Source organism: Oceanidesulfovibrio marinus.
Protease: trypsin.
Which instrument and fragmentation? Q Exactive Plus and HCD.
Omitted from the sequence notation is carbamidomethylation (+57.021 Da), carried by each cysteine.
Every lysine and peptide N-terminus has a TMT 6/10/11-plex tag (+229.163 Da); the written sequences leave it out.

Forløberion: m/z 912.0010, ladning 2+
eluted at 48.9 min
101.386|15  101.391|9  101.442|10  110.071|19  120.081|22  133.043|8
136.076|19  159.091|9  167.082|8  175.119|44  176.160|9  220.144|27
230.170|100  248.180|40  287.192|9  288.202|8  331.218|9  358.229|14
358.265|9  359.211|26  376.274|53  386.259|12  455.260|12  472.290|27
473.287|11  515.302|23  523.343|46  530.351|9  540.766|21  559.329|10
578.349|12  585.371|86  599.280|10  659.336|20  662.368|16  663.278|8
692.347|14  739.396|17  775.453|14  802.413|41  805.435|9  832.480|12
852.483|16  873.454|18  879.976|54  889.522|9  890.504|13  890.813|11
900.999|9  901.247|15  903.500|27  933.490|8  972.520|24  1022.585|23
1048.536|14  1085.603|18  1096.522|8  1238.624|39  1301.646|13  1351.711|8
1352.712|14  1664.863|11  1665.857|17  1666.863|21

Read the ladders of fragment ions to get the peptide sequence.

Given a precursor m/z of 912.0010 and a charge of 2+, the neutral mass equals 1821.987 Da.

y ions read from the C-terminal end; the starting point is water plus a proton (19.018):
y1 175.119: +156.101 = R
y2 288.202: +113.083 = L/I
y4 472.290: +184.088 = possibly P + S
y5 585.371: +113.081 = L/I
y? 1048.536: +463.165 = a gap that this step does not resolve
From: last y ion; to: whole peptide (MH+); difference: 774.46 = a gap that this step does not resolve

The b ions, taken from the N-terminus, build up from a proton (1.007):
b1 287.192: +286.185 = G with the terminal +229.16
b2 386.259: +99.067 = V
b3 515.302: +129.043 = tentatively E
b4 662.368: +147.066 = F
b5 775.453: +113.085 = L/I
b6 832.480: +57.027 = G
b? 1238.624: +406.144 = a gap that this step does not resolve
b? 1351.711: +113.087 = L/I

Together the steps give GV[129.043 Da]FLG[406.144 Da]L[184.088 Da]LR, with each open stretch written as its mass. Any L could be I.

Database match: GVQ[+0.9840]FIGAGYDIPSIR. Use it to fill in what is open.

The gap of 129.043 is Q[+0.9840], calculated 129.043.
The gap of 406.144 is AGYD, calculated 406.149.
The gap of 184.088 is PS, calculated 184.085.
Total: 1821.983 Da calculated, 1821.987 Da from the precursor.

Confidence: confident
What each peak is:
| m/z | ion |
|---|---|
| 175.12 | y1 |
| 288.20 | y2 |
| 472.29 | y4 |
| 585.37 | y5 |
| 1048.54 | y10 |
| 287.19 | b1 |
| 386.26 | b2 |
| 515.30 | b3 |
| 662.37 | b4 |
| 775.45 | b5 |
| 832.48 | b6 |
| 1238.62 | b10 |
| 1351.71 | b11 |
| 455.26 | y4-NH3 |
| 358.27 | a2 |
| 120.08 | immonium F |
| 136.08 | immonium Y |
| 230.17 | whole tag |